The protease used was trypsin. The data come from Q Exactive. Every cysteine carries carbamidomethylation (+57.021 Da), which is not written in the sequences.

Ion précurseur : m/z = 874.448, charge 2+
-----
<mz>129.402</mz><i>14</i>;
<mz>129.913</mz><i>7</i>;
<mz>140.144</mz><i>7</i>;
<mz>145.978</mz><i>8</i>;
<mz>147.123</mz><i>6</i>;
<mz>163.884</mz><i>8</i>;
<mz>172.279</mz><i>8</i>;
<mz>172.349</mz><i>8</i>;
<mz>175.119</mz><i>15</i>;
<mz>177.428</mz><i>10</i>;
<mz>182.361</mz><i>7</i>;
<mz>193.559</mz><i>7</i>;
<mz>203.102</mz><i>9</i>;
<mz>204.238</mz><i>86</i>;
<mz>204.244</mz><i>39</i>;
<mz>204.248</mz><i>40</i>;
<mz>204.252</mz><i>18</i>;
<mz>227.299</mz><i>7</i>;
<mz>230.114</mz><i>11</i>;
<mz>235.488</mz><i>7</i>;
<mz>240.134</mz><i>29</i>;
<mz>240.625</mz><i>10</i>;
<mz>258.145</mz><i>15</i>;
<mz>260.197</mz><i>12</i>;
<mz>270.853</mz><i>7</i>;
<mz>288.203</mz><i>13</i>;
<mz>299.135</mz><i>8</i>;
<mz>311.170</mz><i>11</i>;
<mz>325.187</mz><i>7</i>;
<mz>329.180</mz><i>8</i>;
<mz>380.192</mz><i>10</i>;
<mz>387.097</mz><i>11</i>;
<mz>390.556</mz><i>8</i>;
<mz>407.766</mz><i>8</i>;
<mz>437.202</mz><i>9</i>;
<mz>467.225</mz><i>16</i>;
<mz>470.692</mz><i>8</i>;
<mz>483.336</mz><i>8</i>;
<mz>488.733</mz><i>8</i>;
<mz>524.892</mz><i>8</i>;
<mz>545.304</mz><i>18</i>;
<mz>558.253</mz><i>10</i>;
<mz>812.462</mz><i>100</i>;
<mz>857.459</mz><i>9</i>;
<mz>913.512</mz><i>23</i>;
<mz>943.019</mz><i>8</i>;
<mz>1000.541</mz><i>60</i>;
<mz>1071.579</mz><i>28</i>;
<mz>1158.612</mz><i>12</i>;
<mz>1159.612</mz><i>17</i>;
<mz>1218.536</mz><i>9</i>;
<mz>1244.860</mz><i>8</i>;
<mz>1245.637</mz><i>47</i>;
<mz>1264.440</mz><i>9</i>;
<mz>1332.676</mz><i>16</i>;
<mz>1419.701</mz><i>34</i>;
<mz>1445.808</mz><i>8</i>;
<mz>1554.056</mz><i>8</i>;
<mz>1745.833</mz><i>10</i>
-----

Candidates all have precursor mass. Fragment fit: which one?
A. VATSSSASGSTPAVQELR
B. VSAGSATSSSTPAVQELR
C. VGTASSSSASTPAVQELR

C. Matched fragment ions of the b and y series: 6 for A, 7 for B and 13 for C.

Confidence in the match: 0.99
Peak labels: y1 (175.119); y2 (288.203); y4 (545.304); y7 (812.462); y8 (913.512); y9 (1000.541); y10 (1071.579); y11 (1158.612); y12 (1245.637); y13 (1332.676); y14 (1419.701); b3 (258.145); b4 (329.180); b3-H2O (240.134); b4-H2O (311.170); int. GTA (230.114); y11 isotope (1159.612)